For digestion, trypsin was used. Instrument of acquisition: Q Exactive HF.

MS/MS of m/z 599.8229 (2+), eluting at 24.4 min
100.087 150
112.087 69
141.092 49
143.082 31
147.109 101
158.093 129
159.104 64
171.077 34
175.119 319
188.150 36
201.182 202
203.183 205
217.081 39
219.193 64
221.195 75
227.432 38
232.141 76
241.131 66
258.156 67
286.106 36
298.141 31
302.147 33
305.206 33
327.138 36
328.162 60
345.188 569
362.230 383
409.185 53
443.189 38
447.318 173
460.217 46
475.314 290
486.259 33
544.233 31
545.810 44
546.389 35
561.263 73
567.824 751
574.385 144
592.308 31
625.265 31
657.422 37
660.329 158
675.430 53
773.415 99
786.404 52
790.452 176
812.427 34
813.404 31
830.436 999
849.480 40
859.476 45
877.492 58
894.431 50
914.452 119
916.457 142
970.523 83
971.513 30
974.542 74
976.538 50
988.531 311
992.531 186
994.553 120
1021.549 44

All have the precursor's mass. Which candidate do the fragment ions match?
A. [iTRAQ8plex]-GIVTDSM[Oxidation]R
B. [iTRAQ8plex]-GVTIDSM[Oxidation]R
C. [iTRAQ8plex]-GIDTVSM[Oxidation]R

A, which is [iTRAQ8plex]-GIVTDSM[Oxidation]R. The number of matched b and y ions is 9 for A, 6 for B and 6 for C.

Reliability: 99%
Peak assignments: 112.087 immonium R-NH3 | 158.093 y1-NH3+ | 175.119 y1+ | 258.156 y2-CH4SO+ | 345.188 y3-CH4SO+ | 362.230 b1+ | 409.185 y3+ | 447.318 a2+ | 460.217 y4-CH4SO+ | 475.314 b2+ | 546.389 a3+ | 561.263 y5-CH4SO+ | 567.824 precursor-CH4SO++ | 574.385 b3+ | 625.265 y5+ | 657.422 b4-H2O+ | 660.329 y6-CH4SO+ | 675.430 b4+ | 773.415 y7-CH4SO+ | 790.452 b5+ | 859.476 b6-H2O+ | 877.492 b6+